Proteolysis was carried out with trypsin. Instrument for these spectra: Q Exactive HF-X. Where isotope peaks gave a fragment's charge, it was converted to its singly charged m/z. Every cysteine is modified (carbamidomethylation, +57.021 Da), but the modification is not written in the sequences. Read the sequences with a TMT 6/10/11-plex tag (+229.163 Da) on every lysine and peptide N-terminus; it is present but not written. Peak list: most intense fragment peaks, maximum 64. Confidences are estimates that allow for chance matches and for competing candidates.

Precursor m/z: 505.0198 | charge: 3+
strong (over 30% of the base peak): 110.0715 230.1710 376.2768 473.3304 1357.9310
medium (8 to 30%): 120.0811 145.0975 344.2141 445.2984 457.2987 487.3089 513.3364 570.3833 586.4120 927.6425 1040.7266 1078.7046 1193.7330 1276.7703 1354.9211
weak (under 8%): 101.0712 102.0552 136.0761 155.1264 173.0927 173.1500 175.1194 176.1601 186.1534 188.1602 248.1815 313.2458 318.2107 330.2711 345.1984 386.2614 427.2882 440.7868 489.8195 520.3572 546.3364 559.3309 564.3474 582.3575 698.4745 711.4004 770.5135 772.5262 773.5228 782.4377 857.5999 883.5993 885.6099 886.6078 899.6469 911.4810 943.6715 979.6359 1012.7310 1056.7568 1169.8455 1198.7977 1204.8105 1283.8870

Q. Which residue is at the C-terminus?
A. Lysine, K.

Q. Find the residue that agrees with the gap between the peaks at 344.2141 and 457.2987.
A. Delta = 113.0846; match: leucine or isoleucine (L/I) (residue mass 113.0841).

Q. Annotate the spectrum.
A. 376.2768 -> y1 +K, 473.3304 -> y2 +P, 586.4120 -> y3 +L, 943.6715 -> y4 +K, 1056.7568 -> y5 +L, 1169.8455 -> y6 +L, 344.2141 -> b1 +N, 457.2987 -> b2 +L, 570.3833 -> b3 +L, 927.6425 -> b4 +K, 1040.7266 -> b5 +L, 899.6469 -> a4, 1012.7310 -> a5, 230.1710 -> whole tag

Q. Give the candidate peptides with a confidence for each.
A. NLLKLPK, probability 0.99

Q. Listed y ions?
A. y1, y2, y3, y4, y5 and y6.